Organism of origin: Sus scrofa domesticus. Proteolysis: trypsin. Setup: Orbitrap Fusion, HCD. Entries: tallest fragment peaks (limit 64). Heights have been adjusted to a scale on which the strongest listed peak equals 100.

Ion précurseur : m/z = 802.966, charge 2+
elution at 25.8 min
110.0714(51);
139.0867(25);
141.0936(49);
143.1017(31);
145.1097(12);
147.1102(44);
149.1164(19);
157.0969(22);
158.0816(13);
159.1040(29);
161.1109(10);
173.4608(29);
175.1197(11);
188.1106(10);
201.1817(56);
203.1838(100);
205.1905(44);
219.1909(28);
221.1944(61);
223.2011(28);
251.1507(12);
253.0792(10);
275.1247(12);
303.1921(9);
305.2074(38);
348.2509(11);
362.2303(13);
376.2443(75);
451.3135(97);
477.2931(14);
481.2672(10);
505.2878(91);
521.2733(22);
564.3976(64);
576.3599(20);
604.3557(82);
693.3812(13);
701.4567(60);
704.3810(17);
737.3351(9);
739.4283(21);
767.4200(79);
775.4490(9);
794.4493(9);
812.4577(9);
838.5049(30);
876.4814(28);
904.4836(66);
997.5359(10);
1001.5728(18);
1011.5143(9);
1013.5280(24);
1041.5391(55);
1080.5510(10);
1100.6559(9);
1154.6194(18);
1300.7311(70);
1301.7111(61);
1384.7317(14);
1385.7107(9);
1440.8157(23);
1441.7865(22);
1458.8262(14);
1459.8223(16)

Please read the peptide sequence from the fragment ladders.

Converting the precursor at m/z 802.966 (2+) to neutral mass gives 1603.917 Da.

The y ions, taken from the C-terminus, build up from water plus a proton (19.018):
y1 451.3135: +432.2957 = K(+304.21)
y2 564.3976: +113.0841 = L/I
y3 701.4567: +137.0591 = H
y4 838.5049: +137.0482 = H
y5 1001.5728: +163.0679 = Y
y6 1100.6559: +99.0831 = V
The last y ion falls 504.27 short of MH+, which corresponds to a gap that may be A + E, after taking off the terminal +304.21 (this step gives no order)

Reading the b ions from the N-terminus, with a proton (1.007) as the start:
b1 376.2443: +375.2370 = A with the terminal +304.21
b2 505.2878: +129.0435 = E
b3 604.3557: +99.0679 = V
b4 767.4200: +163.0643 = Y
b5 904.4836: +137.0636 = H
b6 1041.5391: +137.0555 = H
b7 1154.6194: +113.0803 = L/I
Step from the final b ion to the whole peptide (MH+ - H2O): 432.29 = K(+304.21)

Peptide match (itraq8)-AEVYHHLK(itraq8); calc. mass 1603.930 Da. The ladders do not distinguish L from I.

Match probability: 99%
Matched peaks:
- y1, 451.3135
- y2, 564.3976
- y3, 701.4567
- y4, 838.5049
- y5, 1001.5728
- y6, 1100.6559
- b1, 376.2443
- b2, 505.2878
- b3, 604.3557
- b4, 767.4200
- b5, 904.4836
- b6, 1041.5391
- b6^2, 521.2733
- b7, 1154.6194
- a1, 348.2509
- a2, 477.2931
- a3, 576.3599
- a4, 739.4283
- a5, 876.4814
- parent-NH3^2, 794.4493
- internal-HL, 251.1507
- internal-HH, 275.1247
- immonium H, 110.0714